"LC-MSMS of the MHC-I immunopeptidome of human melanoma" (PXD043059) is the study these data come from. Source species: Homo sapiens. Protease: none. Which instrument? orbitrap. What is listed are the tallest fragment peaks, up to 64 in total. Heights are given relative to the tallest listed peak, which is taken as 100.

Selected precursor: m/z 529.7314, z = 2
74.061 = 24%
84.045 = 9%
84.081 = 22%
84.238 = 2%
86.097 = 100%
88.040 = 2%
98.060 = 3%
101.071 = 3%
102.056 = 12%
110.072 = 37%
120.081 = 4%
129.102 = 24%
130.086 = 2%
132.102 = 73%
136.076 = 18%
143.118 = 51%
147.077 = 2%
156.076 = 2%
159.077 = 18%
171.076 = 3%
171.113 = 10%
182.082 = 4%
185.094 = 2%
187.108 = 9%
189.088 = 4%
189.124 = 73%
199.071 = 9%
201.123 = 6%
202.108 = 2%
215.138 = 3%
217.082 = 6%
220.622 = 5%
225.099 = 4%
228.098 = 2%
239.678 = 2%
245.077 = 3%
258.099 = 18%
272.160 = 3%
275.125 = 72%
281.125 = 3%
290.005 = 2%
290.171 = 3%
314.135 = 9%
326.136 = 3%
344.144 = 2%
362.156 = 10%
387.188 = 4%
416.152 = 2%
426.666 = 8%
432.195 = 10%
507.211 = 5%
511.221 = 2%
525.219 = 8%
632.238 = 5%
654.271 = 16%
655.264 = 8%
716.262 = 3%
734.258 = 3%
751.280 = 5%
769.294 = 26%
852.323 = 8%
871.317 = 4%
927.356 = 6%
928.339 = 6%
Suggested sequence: HHSYEDTGL
Chance of being right: 0.99
Other contenders: none found
PTMs: none
Elemental formula: C45H63N13O17
Monoisotopic mass: 1057.4465 Da
Share of listed intensity explained: 71%
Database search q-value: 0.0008
Protein: Mitochondrial-processing peptidase subunit alpha (PMPCA, Q10713)
Peak annotations: y1 +L = 132.102; y2 +G = 189.124; y3 +T = 290.171; b2 +HH = 275.125; b3 +S = 362.156; b4 +Y = 525.219; b5 +E = 654.271; b6 +D = 769.294; b8 +TG = 927.356; y2-H2O = 171.113; y3-H2O = 272.160; y4-H2O = 387.188; b3-H2O = 344.144; b4-H2O = 507.211; b6-H2O = 751.280; b7-H2O = 852.323; b7-H2O(2+) = 426.666; internal-TG = 159.077; internal-DT-CO = 189.088; internal-DT-H2O = 199.071; internal-DT = 217.082; internal-HS = 225.099; internal-ED = 245.077; imm. T = 74.061; imm. E-H2O = 84.045; imm. L/I = 86.097; imm. D = 88.040; imm. E = 102.056; imm. H = 110.072; imm. Y = 136.076